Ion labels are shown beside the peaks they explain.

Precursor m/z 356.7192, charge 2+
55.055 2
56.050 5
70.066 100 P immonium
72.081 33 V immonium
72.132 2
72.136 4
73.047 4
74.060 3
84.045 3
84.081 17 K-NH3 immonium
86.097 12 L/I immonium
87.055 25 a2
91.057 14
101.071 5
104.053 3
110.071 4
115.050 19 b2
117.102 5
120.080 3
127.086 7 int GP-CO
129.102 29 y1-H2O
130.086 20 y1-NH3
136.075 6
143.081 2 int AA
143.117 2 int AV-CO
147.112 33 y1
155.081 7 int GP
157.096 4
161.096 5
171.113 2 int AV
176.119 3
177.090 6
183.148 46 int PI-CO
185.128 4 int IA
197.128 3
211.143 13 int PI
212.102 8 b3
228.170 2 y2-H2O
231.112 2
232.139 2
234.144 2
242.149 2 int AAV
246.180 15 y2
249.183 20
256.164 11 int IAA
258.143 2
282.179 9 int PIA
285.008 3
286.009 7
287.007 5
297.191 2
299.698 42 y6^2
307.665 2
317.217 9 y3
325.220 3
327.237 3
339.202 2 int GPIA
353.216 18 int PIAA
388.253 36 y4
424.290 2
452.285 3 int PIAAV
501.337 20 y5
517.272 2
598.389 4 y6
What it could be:
1) GGPIAAVK	0.99
Modified residues: none
Molecular formula: C32H57N9O9
Theoretical neutral mass: 711.4279 Da
Mass error: -5.7 ppm
Explained intensity: 80%
Protein match: Dihydroxy-acid dehydratase (ilvD, A0A0K2GGT9)
Protein's organism: Nitrospira moscoviensis
Order taken from the database: none

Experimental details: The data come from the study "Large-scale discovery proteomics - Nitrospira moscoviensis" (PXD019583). The material is from Nitrospira moscoviensis. Sample details: run type: fraction series; strain: M-1; genome: NZ_CP011801.1; material: cells; medium: NOB mineral salts medium with nitrite; setting: membrane bioreactor, steady state; extract: soluble protein fraction, high pH reversed-phase fractionated; fraction: high pH fraction 2. Digestion protease: trypsin. Spectra from Q Exactive.